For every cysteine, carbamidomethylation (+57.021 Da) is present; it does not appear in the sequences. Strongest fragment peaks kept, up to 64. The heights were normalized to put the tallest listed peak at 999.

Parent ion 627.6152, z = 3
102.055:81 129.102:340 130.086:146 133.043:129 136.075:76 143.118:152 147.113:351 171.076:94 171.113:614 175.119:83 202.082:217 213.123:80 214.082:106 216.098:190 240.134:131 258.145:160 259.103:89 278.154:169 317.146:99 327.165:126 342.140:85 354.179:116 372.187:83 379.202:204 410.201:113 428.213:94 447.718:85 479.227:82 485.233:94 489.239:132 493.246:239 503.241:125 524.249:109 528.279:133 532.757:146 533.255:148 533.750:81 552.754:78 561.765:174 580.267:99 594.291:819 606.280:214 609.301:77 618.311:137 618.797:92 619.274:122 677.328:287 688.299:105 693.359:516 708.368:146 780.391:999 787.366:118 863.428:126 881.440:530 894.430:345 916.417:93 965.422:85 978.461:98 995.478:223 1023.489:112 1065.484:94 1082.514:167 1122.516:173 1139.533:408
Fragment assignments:
* 147.11 = y1 +K
* 479.23 = y4 +SMN
* 580.27 = y5 +T
* 677.33 = y6 +P
* 965.42 = y8 +CQ
* 528.28 = b5
* 688.30 = b6 +C
* 787.37 = b7 +V
* 916.42 = b8 +E
* 129.10 = y1-H2O
* 130.09 = y1-NH3
* 102.06 = imm E
* 133.04 = imm C(cam)
Suggested sequence: KGDQVCVECQPTSMNK
Est. probability: 90%
PTMs: only the fixed ones | Molecular formula: C74H125N23O28S3 | Calculated monoisotopic mass: 1879.8227 Da | Error: +0.6 ppm | Share of listed intensity explained: 17% | Backbone bonds with an ion: 8 of 15 | Precursor neutral mass: 1879.824 Da | Order taken from the database: K1-V5, C9-Q10, S13-N15

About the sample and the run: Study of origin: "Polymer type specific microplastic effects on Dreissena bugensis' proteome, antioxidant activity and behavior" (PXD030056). Taxon: Dreissena rostriformis bugensis. Sample details: material: digestive gland. Digested with trypsin. The peptides were measured on Q Exactive HF-X.